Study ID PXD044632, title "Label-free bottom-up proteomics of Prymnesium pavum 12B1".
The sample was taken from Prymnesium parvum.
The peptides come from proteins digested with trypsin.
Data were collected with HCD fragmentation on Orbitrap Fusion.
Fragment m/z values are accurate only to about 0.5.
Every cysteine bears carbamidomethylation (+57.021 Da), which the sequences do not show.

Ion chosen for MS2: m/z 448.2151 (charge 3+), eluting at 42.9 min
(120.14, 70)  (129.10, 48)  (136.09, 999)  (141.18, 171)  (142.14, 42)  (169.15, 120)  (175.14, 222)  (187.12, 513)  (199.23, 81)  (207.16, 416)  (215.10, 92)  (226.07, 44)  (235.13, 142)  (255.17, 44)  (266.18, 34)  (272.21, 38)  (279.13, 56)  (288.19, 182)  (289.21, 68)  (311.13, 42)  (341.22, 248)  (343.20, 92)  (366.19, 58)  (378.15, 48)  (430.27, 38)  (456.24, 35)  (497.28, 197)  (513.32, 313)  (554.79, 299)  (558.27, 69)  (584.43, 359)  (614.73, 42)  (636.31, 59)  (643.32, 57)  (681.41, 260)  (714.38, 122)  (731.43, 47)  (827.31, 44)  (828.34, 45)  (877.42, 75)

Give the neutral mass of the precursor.
Neutral mass = 3 × (m/z − 1.00728) = 1341.623 Da.

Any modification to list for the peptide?
No, none.

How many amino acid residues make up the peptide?
Residues: 11.

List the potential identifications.
AYDVYAEEARR (prob. 99%)

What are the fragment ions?
136.09: imm Y
175.14: y1
207.16: a2
235.13: b2
266.18: y4++
366.19: y6++
497.28: y8++
513.32: y4-H2O
554.79: y9++
584.43: b10++
636.31: y10++
643.32: y5-NH3
714.38: y6-NH3
731.43: y6
877.42: y7-NH3

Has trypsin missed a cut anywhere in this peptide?
The count is 1, after R10.